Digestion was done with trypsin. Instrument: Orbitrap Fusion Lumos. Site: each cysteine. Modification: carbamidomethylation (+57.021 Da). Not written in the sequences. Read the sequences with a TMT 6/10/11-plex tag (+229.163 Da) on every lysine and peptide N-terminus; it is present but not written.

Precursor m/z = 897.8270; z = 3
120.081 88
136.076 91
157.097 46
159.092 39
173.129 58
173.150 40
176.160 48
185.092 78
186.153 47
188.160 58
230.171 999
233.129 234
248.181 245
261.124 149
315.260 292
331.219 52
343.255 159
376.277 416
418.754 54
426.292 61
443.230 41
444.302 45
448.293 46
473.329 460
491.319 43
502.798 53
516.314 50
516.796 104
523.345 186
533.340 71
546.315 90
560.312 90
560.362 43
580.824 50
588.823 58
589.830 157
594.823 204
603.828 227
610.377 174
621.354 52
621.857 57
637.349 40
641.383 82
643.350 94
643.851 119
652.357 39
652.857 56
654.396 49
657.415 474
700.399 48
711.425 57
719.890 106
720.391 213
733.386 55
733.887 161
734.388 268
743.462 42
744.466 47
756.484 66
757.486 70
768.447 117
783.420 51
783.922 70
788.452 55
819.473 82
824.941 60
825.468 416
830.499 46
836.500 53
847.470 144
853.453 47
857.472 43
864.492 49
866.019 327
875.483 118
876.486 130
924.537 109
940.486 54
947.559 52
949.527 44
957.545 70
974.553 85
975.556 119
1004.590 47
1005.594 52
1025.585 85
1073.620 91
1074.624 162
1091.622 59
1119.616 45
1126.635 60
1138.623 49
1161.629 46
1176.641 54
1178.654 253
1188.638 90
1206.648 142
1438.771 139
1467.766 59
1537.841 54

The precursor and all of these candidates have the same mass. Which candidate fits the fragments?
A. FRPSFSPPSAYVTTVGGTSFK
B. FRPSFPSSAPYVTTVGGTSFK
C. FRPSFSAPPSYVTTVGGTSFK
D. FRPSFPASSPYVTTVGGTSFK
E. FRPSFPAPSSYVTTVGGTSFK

FRPSFPASSPYVTTVGGTSFK (D).

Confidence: very strong
Explained peaks:
376.277,y1
523.345,y2
610.377,y3
711.425,y4
768.447,y5
825.468,y6
924.537,y7
1025.585,y8
1126.635,y9
533.340,b2
864.492,b5
516.796,b7++
1119.616,b8
560.312,b8++
1206.648,b9
603.828,b9++
652.357,b10++
733.887,b11++
783.420,b12++
516.314,b2-NH3
700.399,b4-NH3
847.470,b5-NH3
1188.638,b9-H2O
594.823,b9-H2O++
643.350,b10-H2O++
824.941,b13-H2O++
836.500,a5
1091.622,a8
1178.654,a9
120.081,Imm-F
136.076,Imm-Y
230.171,tag ion
643.851,b10-H2O++ iso1
652.857,b10++ iso1
734.388,b11++ iso1
783.922,b12++ iso1